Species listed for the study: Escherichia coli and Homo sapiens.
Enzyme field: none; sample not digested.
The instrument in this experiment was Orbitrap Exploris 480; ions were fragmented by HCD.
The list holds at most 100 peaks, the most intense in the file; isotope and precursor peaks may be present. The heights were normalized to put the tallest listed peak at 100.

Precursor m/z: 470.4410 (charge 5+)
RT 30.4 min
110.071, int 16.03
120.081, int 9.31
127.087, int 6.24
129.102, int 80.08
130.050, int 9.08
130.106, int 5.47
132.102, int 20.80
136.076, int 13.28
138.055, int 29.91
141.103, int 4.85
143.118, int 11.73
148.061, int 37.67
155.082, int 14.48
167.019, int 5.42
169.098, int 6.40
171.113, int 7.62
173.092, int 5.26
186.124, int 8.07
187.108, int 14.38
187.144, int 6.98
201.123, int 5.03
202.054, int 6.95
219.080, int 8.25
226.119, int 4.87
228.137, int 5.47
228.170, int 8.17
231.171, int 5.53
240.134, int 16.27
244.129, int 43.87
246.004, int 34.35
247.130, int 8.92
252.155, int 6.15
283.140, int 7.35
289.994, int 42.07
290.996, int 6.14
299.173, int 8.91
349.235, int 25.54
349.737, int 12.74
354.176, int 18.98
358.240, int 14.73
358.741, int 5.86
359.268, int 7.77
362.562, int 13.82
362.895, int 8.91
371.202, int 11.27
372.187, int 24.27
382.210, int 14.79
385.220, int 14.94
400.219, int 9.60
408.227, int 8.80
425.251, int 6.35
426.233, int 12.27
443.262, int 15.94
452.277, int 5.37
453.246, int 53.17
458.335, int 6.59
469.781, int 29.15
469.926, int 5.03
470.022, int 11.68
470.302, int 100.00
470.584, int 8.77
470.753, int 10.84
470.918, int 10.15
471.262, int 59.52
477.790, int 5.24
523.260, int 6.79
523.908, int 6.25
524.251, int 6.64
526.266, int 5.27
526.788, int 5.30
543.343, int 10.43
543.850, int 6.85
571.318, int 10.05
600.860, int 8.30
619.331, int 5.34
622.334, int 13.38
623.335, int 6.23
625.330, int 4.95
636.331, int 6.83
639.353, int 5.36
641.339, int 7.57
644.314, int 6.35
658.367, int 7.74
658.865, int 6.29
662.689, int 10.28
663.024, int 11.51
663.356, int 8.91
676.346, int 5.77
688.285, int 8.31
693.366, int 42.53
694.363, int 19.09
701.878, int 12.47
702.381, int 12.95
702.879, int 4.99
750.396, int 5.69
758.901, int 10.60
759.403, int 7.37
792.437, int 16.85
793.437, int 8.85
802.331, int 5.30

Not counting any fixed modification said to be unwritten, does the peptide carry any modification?
Yes, record oxidation on M2.

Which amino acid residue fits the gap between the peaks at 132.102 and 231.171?
The residue matching the gap of 99.069 is valine (V), residue mass 99.068.

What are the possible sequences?
AM[Oxidation]EKPASTNSDDVRDEKVKVL 0.99

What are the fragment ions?
y_1 (132.10), y_2 (231.17), y_3 (359.27), y_4 (458.34), y_6^2 (358.24), y_9^2 (543.34), y_9^3 (362.56), y_11^2 (658.37), y_12^2 (701.88), y_13^2 (758.90), b_2 (219.08), b_6 (644.31), y_6-H2O^2 (349.24), y_12-NH3^2 (693.37), y_13-NH3^2 (750.40), b_2-CH4SO (155.08), y_6-H2O^2 iso1 (349.74), y_6^2 iso1 (358.74), y_9^3 iso1 (362.90), y_11^2 iso1 (658.87), y_12^2 iso1 (702.38), y_12^2 iso2 (702.88), y_13^2 iso1 (759.40)